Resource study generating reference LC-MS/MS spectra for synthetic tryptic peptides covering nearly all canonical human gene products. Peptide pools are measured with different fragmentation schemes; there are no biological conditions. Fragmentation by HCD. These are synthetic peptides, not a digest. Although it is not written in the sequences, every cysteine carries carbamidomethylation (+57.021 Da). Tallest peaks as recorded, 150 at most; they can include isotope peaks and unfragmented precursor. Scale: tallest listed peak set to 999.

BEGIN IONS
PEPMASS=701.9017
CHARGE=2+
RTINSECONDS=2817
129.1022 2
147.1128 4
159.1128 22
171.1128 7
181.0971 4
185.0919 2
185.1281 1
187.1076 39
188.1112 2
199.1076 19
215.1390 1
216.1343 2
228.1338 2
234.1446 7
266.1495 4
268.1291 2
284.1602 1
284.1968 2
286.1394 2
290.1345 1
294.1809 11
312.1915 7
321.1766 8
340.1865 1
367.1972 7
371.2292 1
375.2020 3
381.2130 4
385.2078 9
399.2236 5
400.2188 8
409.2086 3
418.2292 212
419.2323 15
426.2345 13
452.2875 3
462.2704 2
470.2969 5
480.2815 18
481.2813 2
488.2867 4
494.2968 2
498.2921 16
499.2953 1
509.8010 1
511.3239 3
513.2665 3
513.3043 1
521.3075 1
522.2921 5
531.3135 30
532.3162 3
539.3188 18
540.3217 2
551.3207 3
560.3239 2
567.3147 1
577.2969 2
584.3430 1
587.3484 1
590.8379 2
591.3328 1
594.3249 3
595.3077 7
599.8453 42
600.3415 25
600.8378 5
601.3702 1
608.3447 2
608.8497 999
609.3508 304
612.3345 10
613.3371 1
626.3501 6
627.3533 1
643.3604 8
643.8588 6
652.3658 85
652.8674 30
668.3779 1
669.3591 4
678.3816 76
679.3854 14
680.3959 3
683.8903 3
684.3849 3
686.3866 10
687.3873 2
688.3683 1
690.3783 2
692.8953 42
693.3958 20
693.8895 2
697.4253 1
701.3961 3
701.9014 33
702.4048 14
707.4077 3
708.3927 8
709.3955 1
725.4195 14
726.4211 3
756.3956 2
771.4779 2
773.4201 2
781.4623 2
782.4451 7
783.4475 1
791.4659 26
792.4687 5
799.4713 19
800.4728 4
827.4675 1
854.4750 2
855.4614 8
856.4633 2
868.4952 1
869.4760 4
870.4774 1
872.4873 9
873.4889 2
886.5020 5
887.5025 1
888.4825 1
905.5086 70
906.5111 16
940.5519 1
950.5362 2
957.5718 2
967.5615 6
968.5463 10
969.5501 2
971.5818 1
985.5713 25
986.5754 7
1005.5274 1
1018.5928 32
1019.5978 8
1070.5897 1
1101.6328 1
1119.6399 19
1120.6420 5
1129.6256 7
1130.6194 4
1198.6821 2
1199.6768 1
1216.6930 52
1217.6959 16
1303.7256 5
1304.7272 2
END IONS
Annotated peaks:
* 147.1128 = y1
* 234.1446 = y2
* 321.1766 = y3
* 418.2292 = y4
* 531.3135 = y5
* 678.3816 = y6
* 791.4659 = y7
* 905.5086 = y8
* 1018.5928 = y9
* 509.8010 = y9++
* 1119.6399 = y10
* 560.3239 = y10++
* 1216.6930 = y11
* 608.8497 = y11++
* 1303.7256 = y12
* 652.3658 = y12++
* 187.1076 = b2
* 284.1602 = b3
* 385.2078 = b4
* 498.2921 = b5
* 612.3345 = b6
* 725.4195 = b7
* 872.4873 = b8
* 985.5713 = b9
* 129.1022 = y1-H2O
* 216.1343 = y2-H2O
* 400.2188 = y4-H2O
* 513.3043 = y5-H2O
* 888.4825 = y8-NH3
* 1101.6328 = y10-H2O
* 551.3207 = y10-H2O++
* 1198.6821 = y11-H2O
* 599.8453 = y11-H2O++
* 643.3604 = y12-H2O++
* 266.1495 = b3-H2O
* 367.1972 = b4-H2O
* 480.2815 = b5-H2O
* 594.3249 = b6-H2O
* 595.3077 = b6-NH3
* 707.4077 = b7-H2O
* 708.3927 = b7-NH3
* 854.4750 = b8-H2O
* 855.4614 = b8-NH3
* 967.5615 = b9-H2O
* 968.5463 = b9-NH3
* 159.1128 = a2
* 470.2969 = a5
* 584.3430 = a6
* 697.4253 = a7
* 957.5718 = a9
* 692.8953 = prec-H2O++
* 701.9014 = prec++
* 171.1128 = internal-PT-CO
* 181.0971 = internal-PT-H2O
* 185.0919 = internal-SP
* 199.1076 = internal-PT
* 215.1390 = internal-TL
* 228.1338 = internal-LN
* 268.1291 = internal-SPT-H2O
* 286.1394 = internal-SPT
* 294.1809 = internal-PTL-H2O
* 312.1915 = internal-PTL
* 375.2020 = internal-NIF
* 399.2236 = internal-SPTL
* 426.2345 = internal-PTLN
* 488.2867 = internal-LNIF
* 539.3188 = internal-PTLNI
* 686.3866 = internal-PTLNIF
* 188.1112 = b2 isotope
* 419.2323 = y4 isotope
* 481.2813 = b5-H2O isotope
* 499.2953 = b5 isotope
* 532.3162 = y5 isotope
* 540.3217 = internal-PTLNI isotope
* 600.3415 = y11-H2O++ isotope
* 600.8378 = y11-H2O++ 2nd isotope
* 609.3508 = y11++ isotope
* 613.3371 = b6 isotope
* 643.8588 = y12-H2O++ isotope
* 652.8674 = y12++ isotope
* 679.3854 = y6 isotope
* 687.3873 = internal-PTLNIF isotope
* 693.3958 = prec-H2O++ isotope
* 702.4048 = prec++ isotope
* 709.3955 = b7-NH3 isotope
* 726.4211 = b7 isotope
* 792.4687 = y7 isotope
* 856.4633 = b8-NH3 isotope
* 873.4889 = b8 isotope
* 906.5111 = y8 isotope
* 969.5501 = b9-NH3 isotope
* 986.5754 = b9 isotope
* 1019.5978 = y9 isotope
* 1120.6420 = y10 isotope
* 1199.6768 = y11-H2O isotope
* 1217.6959 = y11 isotope
* 1304.7272 = y12 isotope
Rank 1: VSPTLNIFIPSSK
Match confidence: very high
Alternative assignments: none found
Monoisotopic mass: 1401.7868 Da; Mass error: +1.5 ppm; Share of listed intensity explained: 95%; Cleavages seen: 12 of 12; Stretches of unproven order: none